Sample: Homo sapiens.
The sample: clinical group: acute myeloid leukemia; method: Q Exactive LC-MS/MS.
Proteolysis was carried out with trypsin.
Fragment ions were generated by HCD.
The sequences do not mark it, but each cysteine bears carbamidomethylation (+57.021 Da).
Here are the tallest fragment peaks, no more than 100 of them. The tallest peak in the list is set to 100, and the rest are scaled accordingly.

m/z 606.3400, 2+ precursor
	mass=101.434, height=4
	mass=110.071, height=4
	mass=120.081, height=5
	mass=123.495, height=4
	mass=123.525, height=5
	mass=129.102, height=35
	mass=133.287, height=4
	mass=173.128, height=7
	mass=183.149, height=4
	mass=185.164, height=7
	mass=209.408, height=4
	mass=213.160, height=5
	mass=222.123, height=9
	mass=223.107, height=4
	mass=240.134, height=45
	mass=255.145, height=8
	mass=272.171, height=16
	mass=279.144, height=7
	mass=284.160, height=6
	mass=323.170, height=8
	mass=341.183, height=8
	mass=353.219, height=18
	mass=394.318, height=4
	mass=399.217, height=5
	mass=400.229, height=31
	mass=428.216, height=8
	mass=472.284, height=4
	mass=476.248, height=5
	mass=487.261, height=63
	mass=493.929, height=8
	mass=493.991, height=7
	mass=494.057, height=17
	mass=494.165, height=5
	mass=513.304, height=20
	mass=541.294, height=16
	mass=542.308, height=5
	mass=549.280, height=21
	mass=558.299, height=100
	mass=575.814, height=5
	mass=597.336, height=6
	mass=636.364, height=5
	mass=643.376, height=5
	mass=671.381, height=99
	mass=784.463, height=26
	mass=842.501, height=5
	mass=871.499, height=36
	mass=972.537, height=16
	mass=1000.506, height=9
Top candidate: [Gln->pyro-Glu]-QKTSLLASGAPR
Certainty: very strong
Other possibilities: none found
Elemental formula: C52H90N16O17
Precursor error: -1.3 ppm
Backbone bonds with an ion: 8 of 11
Neutral mass: 1210.665 Da
Order taken from the database: Q1-K2, G9-A10, P11-R12
Interpreted peaks: 272.171: y2, 400.229: y4, 487.261: y5, 558.299: y6, 671.381: y7, 784.463: y8, 871.499: y9, 972.537: y10, 240.134: b2, 341.183: b3, 428.216: b4, 541.294: b5, 255.145: y2-17, 542.308: y11-17^2+, 222.123: b2-18, 223.107: b2-17, 323.170: b3-18, 636.364: b6-18, 513.304: a5, 597.336: parent-18^2+